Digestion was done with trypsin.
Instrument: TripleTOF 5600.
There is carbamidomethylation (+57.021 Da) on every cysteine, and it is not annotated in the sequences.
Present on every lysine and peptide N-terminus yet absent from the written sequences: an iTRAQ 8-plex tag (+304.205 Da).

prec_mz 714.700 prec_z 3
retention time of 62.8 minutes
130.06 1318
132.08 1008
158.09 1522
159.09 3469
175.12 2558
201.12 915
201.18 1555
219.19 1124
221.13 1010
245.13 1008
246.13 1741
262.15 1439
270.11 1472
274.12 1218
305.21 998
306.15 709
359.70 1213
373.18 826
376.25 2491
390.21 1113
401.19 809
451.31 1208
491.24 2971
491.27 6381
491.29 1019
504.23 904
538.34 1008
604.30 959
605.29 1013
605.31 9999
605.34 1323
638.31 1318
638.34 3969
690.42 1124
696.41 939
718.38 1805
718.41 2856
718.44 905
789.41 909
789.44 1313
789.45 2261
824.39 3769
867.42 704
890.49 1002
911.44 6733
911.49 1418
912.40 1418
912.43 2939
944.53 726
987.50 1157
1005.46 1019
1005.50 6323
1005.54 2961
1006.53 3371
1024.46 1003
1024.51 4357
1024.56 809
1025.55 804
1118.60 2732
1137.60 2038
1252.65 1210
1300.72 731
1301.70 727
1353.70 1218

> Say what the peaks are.
605.31 (b3), 911.44 (y7), 491.27 (b2), 1005.50 (b7), 1024.51 (y8), 824.39 (y6), 159.09 (imm W), 718.41 (b4), 1118.60 (b8), 175.12 (y1), 376.25 (b1), 1137.60 (y9), 246.13 (y4^2+), 158.09 (y1-NH3), 262.15 (y2), 789.44 (b5), 1353.70 (y11), 1252.65 (y10), 987.50 (b7-H2O), 390.21 (y3), 890.49 (b6), 305.21 (intact tag), 201.12 (int LS), 373.18 (y3-NH3), 1300.72 (b10-H2O), 1301.70 (b10-NH3)

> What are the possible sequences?
  ADNLATDILSWFTQSR [0.99]

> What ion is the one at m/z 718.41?
The ion b4 accounts for m/z 718.41: the first 4 residues (ADNL), charge 1+.